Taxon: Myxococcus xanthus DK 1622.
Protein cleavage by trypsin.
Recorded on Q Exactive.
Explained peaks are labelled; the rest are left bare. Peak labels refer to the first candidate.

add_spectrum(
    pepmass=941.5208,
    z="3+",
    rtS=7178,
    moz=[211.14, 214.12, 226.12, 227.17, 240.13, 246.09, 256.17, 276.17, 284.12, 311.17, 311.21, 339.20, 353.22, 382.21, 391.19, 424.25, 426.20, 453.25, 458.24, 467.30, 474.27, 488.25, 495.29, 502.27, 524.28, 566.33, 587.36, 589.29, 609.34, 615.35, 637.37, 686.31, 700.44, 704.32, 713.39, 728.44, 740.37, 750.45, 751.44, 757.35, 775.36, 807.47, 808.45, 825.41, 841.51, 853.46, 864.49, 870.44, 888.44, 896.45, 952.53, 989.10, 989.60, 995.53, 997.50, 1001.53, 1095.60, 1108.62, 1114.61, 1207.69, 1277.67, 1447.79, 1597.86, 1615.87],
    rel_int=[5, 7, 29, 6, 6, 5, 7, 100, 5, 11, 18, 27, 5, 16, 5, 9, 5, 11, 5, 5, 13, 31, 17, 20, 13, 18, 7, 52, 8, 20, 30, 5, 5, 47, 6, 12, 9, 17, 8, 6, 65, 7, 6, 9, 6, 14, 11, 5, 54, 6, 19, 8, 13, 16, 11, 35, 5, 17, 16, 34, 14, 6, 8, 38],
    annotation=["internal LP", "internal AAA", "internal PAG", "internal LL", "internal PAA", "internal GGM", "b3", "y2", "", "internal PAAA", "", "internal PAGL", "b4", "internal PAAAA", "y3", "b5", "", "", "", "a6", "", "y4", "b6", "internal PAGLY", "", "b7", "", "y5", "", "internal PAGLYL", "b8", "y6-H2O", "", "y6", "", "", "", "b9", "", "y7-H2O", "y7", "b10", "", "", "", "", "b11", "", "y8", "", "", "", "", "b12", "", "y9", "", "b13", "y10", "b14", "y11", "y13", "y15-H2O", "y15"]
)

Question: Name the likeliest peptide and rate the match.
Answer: AALPAAAALGGMLVPAGLYLLLADTPDTR, probability 99%

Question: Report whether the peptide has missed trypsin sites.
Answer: Count: 0.

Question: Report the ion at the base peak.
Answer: That's y2 at m/z 276.17, in other words the last 2 residues (TR), charge 1+.

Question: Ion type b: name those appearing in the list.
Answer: b3, b4, b5, b6, b7, b8, b9, b10, b11, b12, b13 and b14.